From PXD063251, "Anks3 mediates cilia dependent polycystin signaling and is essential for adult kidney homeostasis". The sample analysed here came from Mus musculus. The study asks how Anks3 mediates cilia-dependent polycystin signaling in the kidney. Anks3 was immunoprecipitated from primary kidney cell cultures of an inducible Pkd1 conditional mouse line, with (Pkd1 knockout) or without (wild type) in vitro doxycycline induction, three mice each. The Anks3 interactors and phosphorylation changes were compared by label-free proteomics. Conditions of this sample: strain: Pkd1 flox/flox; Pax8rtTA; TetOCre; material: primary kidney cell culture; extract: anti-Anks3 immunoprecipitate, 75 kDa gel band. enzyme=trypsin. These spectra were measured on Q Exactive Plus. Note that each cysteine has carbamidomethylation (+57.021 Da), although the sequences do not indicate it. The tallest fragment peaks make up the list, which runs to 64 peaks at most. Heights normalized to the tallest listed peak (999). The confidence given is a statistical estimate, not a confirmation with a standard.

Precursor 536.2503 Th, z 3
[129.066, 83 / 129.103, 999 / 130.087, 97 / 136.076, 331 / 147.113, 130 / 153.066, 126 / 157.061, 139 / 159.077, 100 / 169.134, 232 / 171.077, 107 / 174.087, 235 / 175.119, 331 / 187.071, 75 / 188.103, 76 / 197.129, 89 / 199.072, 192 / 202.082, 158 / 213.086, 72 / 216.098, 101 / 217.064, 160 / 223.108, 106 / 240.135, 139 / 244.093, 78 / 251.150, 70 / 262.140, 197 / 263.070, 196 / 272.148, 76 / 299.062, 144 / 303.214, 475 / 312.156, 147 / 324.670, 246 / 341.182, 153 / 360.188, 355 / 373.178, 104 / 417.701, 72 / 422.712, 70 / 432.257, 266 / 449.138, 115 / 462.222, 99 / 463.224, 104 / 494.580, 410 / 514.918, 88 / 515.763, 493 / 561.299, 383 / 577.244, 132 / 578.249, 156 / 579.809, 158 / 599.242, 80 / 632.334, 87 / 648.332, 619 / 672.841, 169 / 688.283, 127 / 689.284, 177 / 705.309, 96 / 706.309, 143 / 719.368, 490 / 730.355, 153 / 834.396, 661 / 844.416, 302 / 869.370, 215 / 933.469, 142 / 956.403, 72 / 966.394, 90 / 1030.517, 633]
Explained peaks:
mz,ion
834.396,y7
1030.517,y9
648.332,y5
515.763,y9 2+
719.368,y6
303.214,y2
561.299,y4
360.188,y6 2+
175.119,y1
432.257,y3
324.670,y5 2+
169.134,int. PV-CO
263.070,b2
199.072,b2-CH4SO
672.841,y12 2+
579.809,y10 2+
730.355,y13 2+
312.156,int. PVD
933.469,y8
449.138,b4
159.077,int. AS
197.129,int. PV
514.918,parent-CH4SO 3+
272.148,y4-H2O 2+
187.071,int. GE
417.701,y7 2+
Sequence: M[Oxidation]DGEKPVDASEEKR (confidence 0.99)
Precursor error: -0.9 ppm
Backbone bonds with an ion: 12 of 13
Taxon: Mus musculus
Observed mass: 1605.729 Da
Residues whose order the peaks leave open: G3-E4